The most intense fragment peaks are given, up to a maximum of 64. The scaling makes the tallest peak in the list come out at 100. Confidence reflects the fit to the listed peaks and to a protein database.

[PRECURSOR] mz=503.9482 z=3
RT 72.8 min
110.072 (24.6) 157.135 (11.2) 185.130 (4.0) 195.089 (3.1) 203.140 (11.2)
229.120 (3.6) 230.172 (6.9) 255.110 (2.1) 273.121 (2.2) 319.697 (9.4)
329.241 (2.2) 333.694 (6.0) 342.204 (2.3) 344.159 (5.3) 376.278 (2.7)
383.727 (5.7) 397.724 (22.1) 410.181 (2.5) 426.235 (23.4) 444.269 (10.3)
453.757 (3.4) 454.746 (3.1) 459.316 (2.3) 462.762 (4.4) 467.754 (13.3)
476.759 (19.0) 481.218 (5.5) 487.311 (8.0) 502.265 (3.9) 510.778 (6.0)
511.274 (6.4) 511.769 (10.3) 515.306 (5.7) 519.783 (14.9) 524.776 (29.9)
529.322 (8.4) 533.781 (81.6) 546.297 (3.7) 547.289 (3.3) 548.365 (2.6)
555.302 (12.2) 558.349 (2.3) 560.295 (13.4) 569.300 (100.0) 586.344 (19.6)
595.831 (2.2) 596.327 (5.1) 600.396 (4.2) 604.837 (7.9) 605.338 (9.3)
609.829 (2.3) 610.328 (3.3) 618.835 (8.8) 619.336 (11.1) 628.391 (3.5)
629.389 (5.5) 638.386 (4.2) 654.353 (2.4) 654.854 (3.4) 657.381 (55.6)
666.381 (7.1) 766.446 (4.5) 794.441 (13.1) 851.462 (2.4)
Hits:
#1 [+229.1629]-VDAAAHGTNAVAIA (99%)
Modified residues: a TMT 6/10/11-plex tag on the N-terminus | Elemental formula: C62[13C]4H109N18[15N]O21 | Calculated monoisotopic mass: 1508.8150 Da | Precursor error: +5.1 ppm | Intensity explained: 75% | Cleavages seen: 12 of 13 | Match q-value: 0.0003 | Species: Desulfitobacterium hafniense | Measured neutral mass: 1508.823 Da
Peak labels:
m/z 110.072: imm. H
m/z 185.130: y2-H2O
m/z 195.089: int. HG
m/z 203.140: y2
m/z 230.172: intact tag
m/z 255.110: int. GTN-H2O
m/z 273.121: int. GTN
m/z 329.241: b1
m/z 344.159: int. GTNA
m/z 397.724: b6^2
m/z 410.181: int. HGTN
m/z 426.235: b7^2
m/z 444.269: b2
m/z 467.754: b8-H2O^2
m/z 476.759: b8^2
m/z 487.311: a3
m/z 515.306: b3
m/z 524.776: b9-H2O^2
m/z 533.781: b9^2
m/z 558.349: a4
m/z 560.295: b10-H2O^2
m/z 569.300: b10^2
m/z 586.344: b4
m/z 609.829: b11-H2O^2
m/z 610.328: b11-H2O^2 iso1
m/z 618.835: b11^2
m/z 619.336: b11^2 iso1
m/z 629.389: a5
m/z 654.353: b12^2
m/z 654.854: b12^2 iso1
m/z 657.381: b5
m/z 766.446: a6
m/z 794.441: b6
m/z 851.462: b7

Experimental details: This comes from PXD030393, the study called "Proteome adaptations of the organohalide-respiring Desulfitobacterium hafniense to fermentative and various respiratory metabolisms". This one is from Desulfitobacterium hafniense DCB-2. Conditions of this sample: strain: DCB-2; material: cells; extract: OFF-Gel peptide fraction; fraction: 04. The peptides come from proteins digested with trypsin. Fragmentation was carried out by HCD, with Orbitrap Fusion Lumos as the instrument.